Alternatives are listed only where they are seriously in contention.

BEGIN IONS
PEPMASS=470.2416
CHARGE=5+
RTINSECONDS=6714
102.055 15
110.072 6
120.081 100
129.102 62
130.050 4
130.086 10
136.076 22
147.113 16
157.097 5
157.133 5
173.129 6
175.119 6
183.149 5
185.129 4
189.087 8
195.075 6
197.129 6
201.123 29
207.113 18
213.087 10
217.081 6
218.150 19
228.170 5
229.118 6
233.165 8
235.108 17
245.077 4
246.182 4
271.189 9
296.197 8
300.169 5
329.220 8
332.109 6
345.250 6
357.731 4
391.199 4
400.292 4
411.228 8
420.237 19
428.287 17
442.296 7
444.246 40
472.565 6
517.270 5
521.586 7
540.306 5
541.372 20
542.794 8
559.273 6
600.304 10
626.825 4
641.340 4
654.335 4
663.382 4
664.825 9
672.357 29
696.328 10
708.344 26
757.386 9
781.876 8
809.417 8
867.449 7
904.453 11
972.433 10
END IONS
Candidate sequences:
- KVTVEDLFSEDFKIHDPEAK, 99%
PTMs: none | Molecular formula: C106H163N25O35 | Calculated monoisotopic mass: 2346.1743 Da | Explained intensity: 70% | Bond coverage: 15 of 19 | Observed mass: 2346.172 Da
Matched peaks: {"imm. E": 102.055, "imm. H": 110.072, "imm. F": 120.081, "y1-H2O": 129.102, "y1-NH3": 130.086, "y1": 147.113, "internal-SE-CO": 189.087, "y2-NH3": 201.123, "internal-FS-CO": 207.113, "internal-DP": 213.087, "internal-SE": 217.081, "y2": 218.150, "b2": 228.170, "internal-VE": 229.118, "internal-FS": 235.108, "internal-ED": 245.077, "b3": 329.220, "internal-SED": 332.109, "internal-DFK": 391.199, "a4": 400.292, "b4": 428.287, "y4": 444.246, "y12(3+)": 472.565, "y13(3+)": 521.586, "b5-NH3": 540.306, "y9(2+)": 542.794, "y5": 559.273, "y10(2+)": 600.304, "y11(2+)": 664.825, "b6": 672.357, "y6": 696.328, "y12(2+)": 708.344, "y13(2+)": 781.876, "y7": 809.417}

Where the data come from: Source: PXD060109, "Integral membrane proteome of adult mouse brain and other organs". Biological source: Mus musculus. Sample conditions: genotype: wild type; material: forebrain; extract: integral membrane fraction (carbonate-extracted); time: adult. Protease for the digest: trypsin.